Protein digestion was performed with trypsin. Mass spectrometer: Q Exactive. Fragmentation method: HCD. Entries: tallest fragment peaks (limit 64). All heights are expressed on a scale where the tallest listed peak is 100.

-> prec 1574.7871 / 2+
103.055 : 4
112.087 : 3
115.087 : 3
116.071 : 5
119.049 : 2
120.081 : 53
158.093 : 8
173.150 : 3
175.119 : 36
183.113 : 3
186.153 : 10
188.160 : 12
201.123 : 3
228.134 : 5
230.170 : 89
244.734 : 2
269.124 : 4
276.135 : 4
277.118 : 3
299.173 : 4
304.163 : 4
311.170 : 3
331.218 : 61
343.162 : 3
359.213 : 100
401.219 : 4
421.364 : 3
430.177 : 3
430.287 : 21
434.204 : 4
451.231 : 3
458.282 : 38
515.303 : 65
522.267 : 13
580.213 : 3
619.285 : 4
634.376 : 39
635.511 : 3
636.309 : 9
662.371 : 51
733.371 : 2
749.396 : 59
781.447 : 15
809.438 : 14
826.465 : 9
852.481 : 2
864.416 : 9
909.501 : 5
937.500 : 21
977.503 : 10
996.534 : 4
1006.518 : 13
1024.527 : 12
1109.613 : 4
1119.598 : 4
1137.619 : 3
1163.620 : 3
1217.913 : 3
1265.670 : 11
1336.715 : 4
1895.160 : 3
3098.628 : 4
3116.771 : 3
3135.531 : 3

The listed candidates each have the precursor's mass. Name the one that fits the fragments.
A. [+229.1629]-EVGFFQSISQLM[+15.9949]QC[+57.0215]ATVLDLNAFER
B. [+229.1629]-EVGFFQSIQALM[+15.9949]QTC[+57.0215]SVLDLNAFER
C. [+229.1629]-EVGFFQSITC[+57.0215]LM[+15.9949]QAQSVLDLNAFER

Selected: B, [+229.1629]-EVGFFQSIQALM[+15.9949]QTC[+57.0215]SVLDLNAFER. The matched b and y ions number 16 for A, 19 for B and 17 for C.

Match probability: 99%
Annotation: immonium R-NH3 = 112.09 | immonium F = 120.08 | y1-NH3 = 158.09 | y1 = 175.12 | int SI-H2O = 183.11 | int SI = 201.12 | int LN = 228.13 | whole tag = 230.17 | int FQ = 276.14 | int FE = 277.12 | int LNA = 299.17 | y2 = 304.16 | a1 = 331.22 | int DLN = 343.16 | b1 = 359.21 | a2 = 430.29 | y3-NH3 = 434.20 | y3 = 451.23 | b2 = 458.28 | b3 = 515.30 | y4 = 522.27 | y5-NH3 = 619.29 | a4 = 634.38 | y5 = 636.31 | b4 = 662.37 | y6 = 749.40 | a5 = 781.45 | b5 = 809.44 | y7 = 864.42 | a6 = 909.50 | b6 = 937.50 | y8 = 977.50 | a7 = 996.53 | b7-H2O = 1006.52 | b7 = 1024.53 | a8 = 1109.61 | b8-H2O = 1119.60 | b8 = 1137.62 | y10 = 1163.62 | b9 = 1265.67 | b10 = 1336.72